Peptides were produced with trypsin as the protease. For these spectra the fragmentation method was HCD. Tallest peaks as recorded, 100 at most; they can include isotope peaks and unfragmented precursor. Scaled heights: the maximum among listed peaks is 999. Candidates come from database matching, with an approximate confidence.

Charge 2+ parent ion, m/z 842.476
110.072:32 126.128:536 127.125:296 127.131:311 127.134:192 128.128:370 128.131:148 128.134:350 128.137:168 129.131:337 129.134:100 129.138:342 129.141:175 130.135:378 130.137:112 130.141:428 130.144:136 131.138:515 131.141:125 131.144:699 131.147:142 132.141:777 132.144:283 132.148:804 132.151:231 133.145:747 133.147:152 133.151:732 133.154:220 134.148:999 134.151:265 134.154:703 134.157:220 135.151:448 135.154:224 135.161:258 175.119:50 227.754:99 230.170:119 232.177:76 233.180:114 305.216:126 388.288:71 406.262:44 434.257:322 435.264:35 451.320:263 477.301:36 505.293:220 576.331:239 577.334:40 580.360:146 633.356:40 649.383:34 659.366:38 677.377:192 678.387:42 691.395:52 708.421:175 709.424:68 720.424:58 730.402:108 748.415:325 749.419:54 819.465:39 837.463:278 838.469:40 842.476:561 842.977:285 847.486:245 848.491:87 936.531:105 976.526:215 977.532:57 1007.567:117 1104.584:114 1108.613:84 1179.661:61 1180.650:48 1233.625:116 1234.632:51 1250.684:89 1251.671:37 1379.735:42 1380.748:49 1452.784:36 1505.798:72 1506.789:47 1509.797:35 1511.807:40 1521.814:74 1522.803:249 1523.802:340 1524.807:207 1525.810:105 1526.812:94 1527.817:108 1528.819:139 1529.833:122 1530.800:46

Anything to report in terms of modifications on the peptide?
Yes, modified as follows: a TMTpro tag on the N-terminus and a TMTpro tag on K10.

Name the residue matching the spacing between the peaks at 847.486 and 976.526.
Peak-to-peak difference 129.040; matches glutamate (E), residue mass 129.043.

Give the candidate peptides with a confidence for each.
- (+304.21)-EAATAVEQEK(+304.21) (99%)

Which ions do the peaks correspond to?
reporter: 126.128
reporter: 127.125
reporter: 127.131
reporter: 127.134
reporter: 128.128
reporter: 128.131
reporter: 128.134
reporter: 128.137
reporter: 129.131
reporter: 129.134
reporter: 129.138
reporter: 129.141
reporter: 130.135
reporter: 130.137
reporter: 130.141
reporter: 130.144
reporter: 131.138
reporter: 131.141
reporter: 131.144
reporter: 131.147
reporter: 132.141
reporter: 132.144
reporter: 132.148
reporter: 132.151
reporter: 133.145
reporter: 133.147
reporter: 133.151
reporter: 133.154
reporter: 134.148
reporter: 134.151
reporter: 134.154
reporter: 134.157
reporter: 135.151
reporter: 135.154
reporter: 135.161
whole tag: 305.216
a1: 406.262
b1: 434.257
b1 iso1: 435.264
y1: 451.320
a2: 477.301
b2: 505.293
b3: 576.331
b3 iso1: 577.334
y2: 580.360
a4: 649.383
b4-H2O: 659.366
b4: 677.377
b4 iso1: 678.387
y3-NH3: 691.395
y3: 708.421
y3 iso1: 709.424
a5: 720.424
b5-H2O: 730.402
b5: 748.415
b5 iso1: 749.419
y4: 837.463
y4 iso1: 838.469
prec++: 842.476
prec++ iso1: 842.977
b6: 847.486
b6 iso1: 848.491
y5: 936.531
b7: 976.526
b7 iso1: 977.532
y6: 1007.567
b8: 1104.584
y7: 1108.613
y8: 1179.661
b9: 1233.625
b9 iso1: 1234.632
y9: 1250.684

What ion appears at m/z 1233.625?
m/z 1233.625: b9, the first 9 residues (EAATAVEQE), charge 1+.

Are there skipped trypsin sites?
No, none.

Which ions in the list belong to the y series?
y1, y2, y3, y4, y5, y6, y7, y8 and y9.